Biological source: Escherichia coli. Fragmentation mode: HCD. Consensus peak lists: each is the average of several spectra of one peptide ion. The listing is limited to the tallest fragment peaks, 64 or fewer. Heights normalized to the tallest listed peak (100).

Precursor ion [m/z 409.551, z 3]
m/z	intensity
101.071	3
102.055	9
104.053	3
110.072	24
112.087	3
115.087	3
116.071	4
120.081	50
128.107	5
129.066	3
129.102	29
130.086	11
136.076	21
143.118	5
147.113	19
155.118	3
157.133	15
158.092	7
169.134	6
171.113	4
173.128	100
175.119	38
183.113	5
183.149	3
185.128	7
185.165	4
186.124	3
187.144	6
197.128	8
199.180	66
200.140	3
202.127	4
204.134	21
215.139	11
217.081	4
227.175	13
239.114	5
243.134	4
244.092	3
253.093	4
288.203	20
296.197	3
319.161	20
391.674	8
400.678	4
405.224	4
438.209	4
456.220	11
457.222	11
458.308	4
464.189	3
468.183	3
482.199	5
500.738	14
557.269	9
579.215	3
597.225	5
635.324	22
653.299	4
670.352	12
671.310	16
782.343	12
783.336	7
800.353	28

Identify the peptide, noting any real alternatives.
LLSLENTHN[Deamidated]GK
Probability correct: 0.99

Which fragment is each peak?
m/z 102.055: imm(E)
m/z 110.072: imm(H)
m/z 129.102: y1-H2O+
m/z 130.086: y1-NH3+
m/z 147.113: y1+
m/z 186.124: y2-H2O+
m/z 199.180: a2+
m/z 204.134: y2+
m/z 215.139: int LE-CO
m/z 227.175: b2+
m/z 239.114: int TH
m/z 243.134: int LE
m/z 244.092: int EN
m/z 253.093: int HN[Deamidated]
m/z 296.197: b3-H2O+
m/z 319.161: y3+
m/z 391.674: y7-H2O++
m/z 400.678: y7++
m/z 438.209: y4-H2O+
m/z 456.220: y4+
m/z 457.222: y8++
m/z 468.183: int NTHN[Deamidated]
m/z 482.199: int ENTH
m/z 500.738: y9++
m/z 557.269: y5+
m/z 653.299: y6-H2O+
m/z 671.310: y6+
m/z 782.343: y7-H2O+
m/z 783.336: y7-H2O+ isotope
m/z 800.353: y7+

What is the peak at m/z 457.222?
The ion at m/z 457.222 is y8++, corresponding to the last 8 residues (LENTHNGK), charge 2+.

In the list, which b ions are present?
b2.

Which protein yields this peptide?
Low specificity L-threonine aldolase (ltaE, P75823), residues 132 to 142.